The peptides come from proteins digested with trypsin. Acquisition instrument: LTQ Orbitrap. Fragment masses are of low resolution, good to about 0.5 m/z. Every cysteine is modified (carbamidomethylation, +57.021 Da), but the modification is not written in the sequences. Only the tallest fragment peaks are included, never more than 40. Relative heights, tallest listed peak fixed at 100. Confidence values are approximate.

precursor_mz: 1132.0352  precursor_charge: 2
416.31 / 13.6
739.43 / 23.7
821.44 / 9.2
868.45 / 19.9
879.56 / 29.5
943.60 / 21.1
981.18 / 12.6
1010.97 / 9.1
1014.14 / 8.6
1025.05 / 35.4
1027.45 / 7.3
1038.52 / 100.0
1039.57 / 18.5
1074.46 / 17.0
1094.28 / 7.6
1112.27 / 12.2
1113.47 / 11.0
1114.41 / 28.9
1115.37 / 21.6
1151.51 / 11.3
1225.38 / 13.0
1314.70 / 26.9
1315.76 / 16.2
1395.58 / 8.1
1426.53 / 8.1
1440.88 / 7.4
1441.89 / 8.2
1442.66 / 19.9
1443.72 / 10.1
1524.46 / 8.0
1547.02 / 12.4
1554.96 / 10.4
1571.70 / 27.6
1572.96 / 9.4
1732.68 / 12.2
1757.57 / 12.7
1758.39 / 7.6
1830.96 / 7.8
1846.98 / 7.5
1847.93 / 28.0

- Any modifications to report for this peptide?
  No, none.

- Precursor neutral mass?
  It is 2262.056 Da, since (m/z − 1.00728) × 2 gives that value.

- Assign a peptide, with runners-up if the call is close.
  1. DVYGAWEQYLGLEHADTAPK (99%)

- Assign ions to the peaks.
  m/z 416.31: y4
m/z 739.43: y7
m/z 821.44: b7
m/z 868.45: y8
m/z 879.56: y15++
m/z 943.60: y17++
m/z 981.18: y9
m/z 1025.05: y18++
m/z 1038.52: y10
m/z 1039.57: y10 isotope
m/z 1074.46: y19++
m/z 1094.28: b9-H2O
m/z 1112.27: b9
m/z 1151.51: y11
m/z 1225.38: b10
m/z 1314.70: y12
m/z 1315.76: y12 isotope
m/z 1395.58: b12
m/z 1442.66: y13
m/z 1443.72: y13 isotope
m/z 1524.46: b13
m/z 1571.70: y14
m/z 1732.68: b15
m/z 1757.57: y15
m/z 1758.39: y15 isotope
m/z 1830.96: b16-NH3
m/z 1847.93: b16

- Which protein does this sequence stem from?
  ubiquitinyl hydrolase 1 (LOC_Os11g36470, Q2R2A3), residues 1082 to 1101; the same sequence is also encoded elsewhere (other genes: 1).

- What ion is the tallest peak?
  mz=1038.52; ion=y10; description=the last 10 residues (GLEHADTAPK), charge 1+

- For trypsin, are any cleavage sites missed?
  No site was missed.

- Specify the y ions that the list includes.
  y4, y7, y8, y9, y10, y11, y12, y13, y14, y15, y17, y18 and y19.